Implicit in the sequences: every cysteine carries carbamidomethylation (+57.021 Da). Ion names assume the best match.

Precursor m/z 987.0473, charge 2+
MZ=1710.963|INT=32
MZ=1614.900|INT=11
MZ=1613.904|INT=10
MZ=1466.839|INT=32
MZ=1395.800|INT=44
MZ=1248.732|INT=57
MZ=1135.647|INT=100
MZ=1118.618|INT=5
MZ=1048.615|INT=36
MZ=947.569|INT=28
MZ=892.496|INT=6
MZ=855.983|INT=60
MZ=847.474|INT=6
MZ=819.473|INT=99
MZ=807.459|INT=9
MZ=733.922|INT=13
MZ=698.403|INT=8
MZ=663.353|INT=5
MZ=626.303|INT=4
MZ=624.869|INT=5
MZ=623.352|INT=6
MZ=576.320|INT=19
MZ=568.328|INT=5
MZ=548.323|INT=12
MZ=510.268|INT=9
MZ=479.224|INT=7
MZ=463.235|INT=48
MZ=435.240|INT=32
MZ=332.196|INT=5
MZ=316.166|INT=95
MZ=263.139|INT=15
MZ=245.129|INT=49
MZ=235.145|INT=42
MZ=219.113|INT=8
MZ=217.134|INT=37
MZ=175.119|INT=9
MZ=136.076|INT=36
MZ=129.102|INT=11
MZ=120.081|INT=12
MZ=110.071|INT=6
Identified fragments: 175.119 y1+; 510.268 y4+; 623.352 y5+; 819.473 y7+; 947.569 y8+; 1048.615 y9+; 1135.647 y10+; 568.328 y10++; 1248.732 y11+; 624.869 y11++; 1395.800 y12+; 698.403 y12++; 1466.839 y13+; 733.922 y13++; 1613.904 y14+; 807.459 y14++; 1710.963 y15+; 855.983 y15++; 263.139 b2+; 1118.618 y10-NH3+; 245.129 b2-H2O+; 847.474 b15-H2O++; 235.145 a2+; 332.196 a3+; 219.113 internal FA; 316.166 internal PFA; 463.235 internal PFAF; 576.320 internal PFAFL; 663.353 internal PFAFLS; 120.081 F immonium; 136.076 Y immonium; 1614.900 y14+ iso1
ID: YVPFAFLSTKPVLTFSR
P(correct): 99%
Other contenders: none
Modifications: none | Chemical formula: C97H145N21O23 | Monoisotopic mass: 1972.0822 Da | Bonds covered: 12 of 16 | Measured neutral mass: 1972.080 Da | Residues whose order the peaks leave open: Y1-V2, P11-V12, T14-S16

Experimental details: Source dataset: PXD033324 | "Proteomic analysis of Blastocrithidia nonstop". The sample: organism: Blastocrithidia nonstop; strain: p57; material: cells; extract: tryptic peptides (FASP). Protease: trypsin. The spectra come from LTQ Orbitrap Elite, and fragmentation was by HCD.